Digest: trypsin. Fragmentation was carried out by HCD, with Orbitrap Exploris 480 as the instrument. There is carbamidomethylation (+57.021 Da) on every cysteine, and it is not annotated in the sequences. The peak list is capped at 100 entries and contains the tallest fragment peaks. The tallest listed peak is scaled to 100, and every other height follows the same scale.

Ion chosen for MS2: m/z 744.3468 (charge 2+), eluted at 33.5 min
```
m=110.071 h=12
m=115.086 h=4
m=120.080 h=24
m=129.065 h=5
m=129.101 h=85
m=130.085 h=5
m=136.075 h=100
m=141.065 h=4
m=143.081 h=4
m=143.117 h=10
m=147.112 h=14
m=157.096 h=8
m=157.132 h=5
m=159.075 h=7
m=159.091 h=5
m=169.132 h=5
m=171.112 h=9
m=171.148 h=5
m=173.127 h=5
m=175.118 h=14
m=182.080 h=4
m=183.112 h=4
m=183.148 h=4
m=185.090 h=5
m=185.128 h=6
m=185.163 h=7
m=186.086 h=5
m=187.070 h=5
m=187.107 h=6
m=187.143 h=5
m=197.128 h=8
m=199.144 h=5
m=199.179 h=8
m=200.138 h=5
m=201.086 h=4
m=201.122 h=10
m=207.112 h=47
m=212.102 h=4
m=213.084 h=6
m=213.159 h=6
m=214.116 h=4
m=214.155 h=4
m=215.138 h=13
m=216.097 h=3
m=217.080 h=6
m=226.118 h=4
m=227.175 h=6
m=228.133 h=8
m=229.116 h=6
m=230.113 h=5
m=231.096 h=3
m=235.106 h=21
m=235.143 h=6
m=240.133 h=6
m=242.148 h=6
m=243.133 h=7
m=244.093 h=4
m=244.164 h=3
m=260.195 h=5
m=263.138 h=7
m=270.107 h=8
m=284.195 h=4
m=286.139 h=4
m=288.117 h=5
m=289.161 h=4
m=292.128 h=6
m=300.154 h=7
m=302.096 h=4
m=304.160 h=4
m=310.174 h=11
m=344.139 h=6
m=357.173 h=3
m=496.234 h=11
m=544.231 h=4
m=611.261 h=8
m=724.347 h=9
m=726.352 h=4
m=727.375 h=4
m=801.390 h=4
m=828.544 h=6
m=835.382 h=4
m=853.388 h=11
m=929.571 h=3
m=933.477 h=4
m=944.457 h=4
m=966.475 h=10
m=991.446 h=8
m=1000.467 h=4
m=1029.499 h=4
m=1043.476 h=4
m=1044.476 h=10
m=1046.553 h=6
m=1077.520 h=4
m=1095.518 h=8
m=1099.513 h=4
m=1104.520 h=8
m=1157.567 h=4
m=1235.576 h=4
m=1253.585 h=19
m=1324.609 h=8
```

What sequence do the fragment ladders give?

Taking the precursor at m/z 744.3468 with its charge of 2+, we get a neutral mass of 1486.679 Da.

y series from the C-terminal end, starting value H2O + H+ (19.018):
y1 182.080: +163.062 = Y
y2 310.174: +128.094 = K
y? 496.234: +186.060 = possibly W, or A + D, or E + G
y? 611.261: +115.027 = D
y? 724.347: +113.086 = L/I
y? 853.388: +129.041 = E
y? 966.475: +113.087 = L/I
y? 1095.518: +129.043 = E
y? 1253.585: +158.067 = possibly A + S, or G + T
y? 1324.609: +71.024 = A
Gap from the last y ion to MH+: 163.08 = Y

The b ladder begins at 1.007 (a proton) and is read from the N-terminus:
b2 235.106: +234.099 = possibly A + Y, or F + S, or H + P
b3 292.128: +57.022 = G

The complement of y 1095.518 lies 101.05 from b 292.128: T

That gives YAGTELELD[186.060 Da]KY; these steps do not settle the rest. Read L as L or I.

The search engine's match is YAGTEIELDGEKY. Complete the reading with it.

The gap of 186.060 is GE, calculated 186.064.
Whole peptide: calculated 1486.683 Da, measured 1486.679.

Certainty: 99%
What each peak is:
- 136.075: immonium Y
- 182.080: y1
- 207.112: a2
- 212.102: int AGT-18
- 230.113: int AGT
- 235.106: b2
- 270.107: int GTE-18
- 286.139: int LDG
- 288.117: int GTE
- 292.128: b3
- 302.096: int DGE
- 310.174: y2
- 496.234: y4
- 611.261: y5
- 724.347: y6
- 835.382: y7-18
- 853.388: y7
- 966.475: y8
- 1077.520: y9-18
- 1095.518: y9
- 1235.576: y11-18
- 1253.585: y11
- 1324.609: y12